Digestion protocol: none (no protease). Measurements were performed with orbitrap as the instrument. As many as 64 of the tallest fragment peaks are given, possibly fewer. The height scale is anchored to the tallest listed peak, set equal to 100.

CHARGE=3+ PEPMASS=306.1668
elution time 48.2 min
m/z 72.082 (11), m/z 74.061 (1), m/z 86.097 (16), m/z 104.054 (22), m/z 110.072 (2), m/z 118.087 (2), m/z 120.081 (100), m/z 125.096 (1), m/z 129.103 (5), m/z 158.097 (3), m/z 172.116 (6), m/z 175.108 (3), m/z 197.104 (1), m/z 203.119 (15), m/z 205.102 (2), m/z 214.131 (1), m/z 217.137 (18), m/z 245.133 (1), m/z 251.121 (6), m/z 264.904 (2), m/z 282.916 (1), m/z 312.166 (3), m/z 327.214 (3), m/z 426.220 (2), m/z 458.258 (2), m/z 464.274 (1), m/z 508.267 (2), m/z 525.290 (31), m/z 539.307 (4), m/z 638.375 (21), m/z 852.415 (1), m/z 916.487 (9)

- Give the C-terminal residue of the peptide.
  V (valine).

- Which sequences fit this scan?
  FMLGRHGV, probability 99%

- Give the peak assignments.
  118.087: y1
175.108: y2
312.166: y3
525.290: y5
638.375: y6
508.267: y5-17
251.121: a2
916.487: prec
214.131: GR internal
217.137: ML-28 internal
245.133: ML internal
327.214: LGR internal
458.258: MLGR internal
464.274: LGRH internal
72.082: Imm-V
86.097: Imm-L/I
104.054: Imm-M
110.072: Imm-H
120.081: Imm-F

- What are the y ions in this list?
  y1, y2, y3, y5 and y6.

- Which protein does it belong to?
  26S proteasome non-ATPase regulatory subunit 2 (PSMD2, Q13200), residues 296 to 303.